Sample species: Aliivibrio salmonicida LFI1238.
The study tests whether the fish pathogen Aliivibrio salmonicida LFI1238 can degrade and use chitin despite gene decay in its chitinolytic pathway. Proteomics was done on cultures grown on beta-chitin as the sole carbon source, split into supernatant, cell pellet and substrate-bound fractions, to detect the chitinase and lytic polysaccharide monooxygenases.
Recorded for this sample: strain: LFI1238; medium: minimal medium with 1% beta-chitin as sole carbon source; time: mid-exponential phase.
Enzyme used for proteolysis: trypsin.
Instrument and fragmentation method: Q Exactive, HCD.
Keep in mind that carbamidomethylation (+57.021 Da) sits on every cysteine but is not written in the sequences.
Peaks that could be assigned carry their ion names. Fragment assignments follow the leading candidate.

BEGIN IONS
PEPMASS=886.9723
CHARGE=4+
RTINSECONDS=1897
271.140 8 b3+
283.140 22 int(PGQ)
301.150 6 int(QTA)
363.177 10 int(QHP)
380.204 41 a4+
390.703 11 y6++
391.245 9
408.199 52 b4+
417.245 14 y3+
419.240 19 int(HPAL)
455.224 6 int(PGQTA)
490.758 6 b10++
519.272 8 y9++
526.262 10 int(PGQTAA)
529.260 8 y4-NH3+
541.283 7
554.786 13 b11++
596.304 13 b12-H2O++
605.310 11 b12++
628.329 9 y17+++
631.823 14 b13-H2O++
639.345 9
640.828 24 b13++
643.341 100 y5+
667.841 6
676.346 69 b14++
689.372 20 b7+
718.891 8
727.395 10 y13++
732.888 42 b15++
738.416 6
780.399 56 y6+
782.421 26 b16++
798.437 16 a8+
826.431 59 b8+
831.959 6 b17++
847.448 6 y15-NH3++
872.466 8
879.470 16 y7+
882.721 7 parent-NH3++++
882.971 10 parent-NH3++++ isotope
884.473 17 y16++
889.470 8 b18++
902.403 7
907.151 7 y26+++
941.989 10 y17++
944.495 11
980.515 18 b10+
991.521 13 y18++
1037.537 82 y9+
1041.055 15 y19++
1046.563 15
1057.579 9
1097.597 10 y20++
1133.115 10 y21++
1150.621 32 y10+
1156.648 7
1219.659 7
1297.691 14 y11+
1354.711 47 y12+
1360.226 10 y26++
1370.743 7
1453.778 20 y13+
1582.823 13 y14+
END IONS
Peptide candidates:
1. AAQHPALHPGQTAAIVVDGKEVGFIGTVHPELER | 0.99
PTMs: none; Formula: C158H250N46O47; Matched intensity: 90%; From protein: Phenylalanine--tRNA ligase beta subunit (pheT, B6EN07); Organism: Aliivibrio salmonicida